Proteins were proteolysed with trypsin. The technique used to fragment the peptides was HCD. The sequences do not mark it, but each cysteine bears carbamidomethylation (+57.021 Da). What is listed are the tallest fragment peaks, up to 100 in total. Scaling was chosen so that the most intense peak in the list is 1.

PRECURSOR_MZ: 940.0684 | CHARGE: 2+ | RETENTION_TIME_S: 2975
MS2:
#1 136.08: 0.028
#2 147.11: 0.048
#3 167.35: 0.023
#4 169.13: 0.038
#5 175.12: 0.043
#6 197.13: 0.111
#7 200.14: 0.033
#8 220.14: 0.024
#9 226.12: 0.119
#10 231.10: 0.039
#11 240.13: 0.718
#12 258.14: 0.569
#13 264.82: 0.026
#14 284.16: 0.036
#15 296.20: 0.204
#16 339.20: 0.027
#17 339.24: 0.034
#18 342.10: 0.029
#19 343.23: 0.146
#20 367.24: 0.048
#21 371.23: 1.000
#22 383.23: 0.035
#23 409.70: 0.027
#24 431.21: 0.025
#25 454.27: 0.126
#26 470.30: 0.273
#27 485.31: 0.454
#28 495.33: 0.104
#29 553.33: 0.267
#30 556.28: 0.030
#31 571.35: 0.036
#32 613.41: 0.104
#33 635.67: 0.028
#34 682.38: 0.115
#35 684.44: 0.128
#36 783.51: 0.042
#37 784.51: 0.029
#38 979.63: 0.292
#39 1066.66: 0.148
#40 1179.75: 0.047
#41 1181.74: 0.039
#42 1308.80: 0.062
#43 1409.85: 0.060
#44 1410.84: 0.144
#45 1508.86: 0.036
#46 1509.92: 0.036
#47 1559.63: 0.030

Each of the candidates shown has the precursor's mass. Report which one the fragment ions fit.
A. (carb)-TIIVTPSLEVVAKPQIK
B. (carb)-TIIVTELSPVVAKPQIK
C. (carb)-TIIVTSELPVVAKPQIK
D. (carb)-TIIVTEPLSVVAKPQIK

Answer: B
Matches (b and y ions) = 11 for A, 14 for B, 12 for C and 12 for D.

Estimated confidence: high, 99%
Fragment annotation:
147.11  y1
169.13  int(PV-CO)
197.13  int(PV)
200.14  int(AK)
226.12  int(PQ)
231.10  int(TE)
240.13  b2-H2O
258.14  b2
284.16  int(SPV)
296.20  int(PVV)
339.20  int(PQI)
343.23  a3
367.24  int(PVVA)
371.23  b3
383.23  int(SPVV)
431.21  int(TELS)
470.30  b4
485.31  y4
495.33  int(PVVAK)
553.33  b5-H2O
571.35  b5
613.41  y5
682.38  b6-H2O
684.44  y6
783.51  y7
979.63  y9
1066.66  y10
1179.75  y11
1308.80  y12
1409.85  y13